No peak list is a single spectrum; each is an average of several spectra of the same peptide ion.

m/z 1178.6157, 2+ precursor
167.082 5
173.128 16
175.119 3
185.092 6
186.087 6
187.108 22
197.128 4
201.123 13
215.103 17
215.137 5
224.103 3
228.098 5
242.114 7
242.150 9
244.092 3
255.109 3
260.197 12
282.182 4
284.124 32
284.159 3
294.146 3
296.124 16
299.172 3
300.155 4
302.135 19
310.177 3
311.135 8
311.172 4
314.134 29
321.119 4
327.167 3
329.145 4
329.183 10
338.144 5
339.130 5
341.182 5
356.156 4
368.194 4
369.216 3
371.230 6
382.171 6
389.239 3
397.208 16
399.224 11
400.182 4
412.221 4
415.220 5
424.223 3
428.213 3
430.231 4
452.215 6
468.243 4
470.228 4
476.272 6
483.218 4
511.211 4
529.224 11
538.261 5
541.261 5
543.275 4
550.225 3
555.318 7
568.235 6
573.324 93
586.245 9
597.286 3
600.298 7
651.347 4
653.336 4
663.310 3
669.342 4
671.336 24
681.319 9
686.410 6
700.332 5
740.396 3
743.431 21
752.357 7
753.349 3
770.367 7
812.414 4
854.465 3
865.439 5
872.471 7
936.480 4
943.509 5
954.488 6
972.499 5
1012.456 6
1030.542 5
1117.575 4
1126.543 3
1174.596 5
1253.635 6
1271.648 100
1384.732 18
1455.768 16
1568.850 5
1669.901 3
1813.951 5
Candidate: DVSLQGSTLALPGSSAEGLPSEIK (high, 99%)
Chemical formula: C101H170N26O38
Theoretical neutral mass: 2355.2169 Da
Explained intensity: 73%
Bond coverage: 21 of 23
Order not shown by the fragments: D1-V2, I23-K24
Assigned peaks:
167.082: PS-18 internal
173.128: SL-28 internal
185.092: PS internal
186.087: QG internal
187.108: a2
197.128: TL-18 internal
201.123: SL internal
215.103: b2
215.137: TL internal
224.103: PGS-18 internal
242.114: PGS internal
242.150: LQ internal
260.197: y2
282.182: ALP internal
284.124: b3-18
296.124: PSE-18 internal
299.172: LQG internal
300.155: EGL internal
302.135: b3
311.172: SLQ-18 internal
314.134: PSE internal
329.145: PGSS internal
329.183: SLQ internal
371.230: y3-18
389.239: y3
397.208: b4-18
400.182: PGSSA internal
415.220: b4
476.272: y4
529.224: PGSSAE internal
543.275: b5
555.318: y5-18
573.324: y5
600.298: b6
686.410: y6
743.431: y7
770.367: b8-18
854.465: y8-18
872.471: y8
943.509: y9
954.488: b10-18
972.499: b10
1030.542: y10
1117.575: y11
1174.596: y12
1253.635: y13-18
1271.648: y13
1384.732: y14
1455.768: y15
1568.850: y16
1669.901: y17
1813.951: y19

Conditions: The sample is from Escherichia coli. For these spectra the fragmentation method was HCD.